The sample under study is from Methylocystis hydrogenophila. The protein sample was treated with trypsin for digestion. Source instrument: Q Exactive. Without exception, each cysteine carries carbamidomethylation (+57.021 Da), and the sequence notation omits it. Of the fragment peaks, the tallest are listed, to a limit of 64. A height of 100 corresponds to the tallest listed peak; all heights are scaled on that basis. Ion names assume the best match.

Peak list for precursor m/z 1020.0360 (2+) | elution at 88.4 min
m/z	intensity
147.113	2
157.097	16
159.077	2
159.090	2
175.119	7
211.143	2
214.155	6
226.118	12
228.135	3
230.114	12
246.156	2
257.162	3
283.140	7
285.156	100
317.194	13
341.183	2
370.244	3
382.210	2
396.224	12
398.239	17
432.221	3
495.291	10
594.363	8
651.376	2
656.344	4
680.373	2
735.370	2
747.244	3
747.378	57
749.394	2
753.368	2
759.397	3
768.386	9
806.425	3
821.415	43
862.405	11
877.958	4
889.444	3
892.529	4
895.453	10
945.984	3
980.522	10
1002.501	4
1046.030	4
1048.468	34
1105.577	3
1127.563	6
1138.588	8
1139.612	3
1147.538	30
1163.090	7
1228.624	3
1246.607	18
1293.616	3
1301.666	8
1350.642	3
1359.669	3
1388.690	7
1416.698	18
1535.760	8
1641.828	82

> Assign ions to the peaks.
{"y1": 175.119, "y2": 246.156, "y3": 317.194, "y4": 432.221, "y7": 747.378, "y8": 862.405, "y10": 1048.468, "y11": 1147.538, "y12": 1246.607, "y16": 1641.828, "y16^2": 821.415, "y17^2": 877.958, "b2": 157.097, "b3": 285.156, "b4": 398.239, "b5": 495.291, "b7": 680.373, "b9": 892.529, "a3": 257.162, "a4": 370.244, "int IP": 211.143, "int PQ": 226.118, "int VQ": 228.135, "int PQG": 283.140, "int IPQG": 396.224, "int PQGLVV": 594.363}

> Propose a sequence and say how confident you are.
GVQIPQGLVVGEDPAFDAAR, probable

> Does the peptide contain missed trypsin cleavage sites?
No.

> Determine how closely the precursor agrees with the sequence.
That is an error of +4.5 ppm, since the calculated m/z is 1020.0315.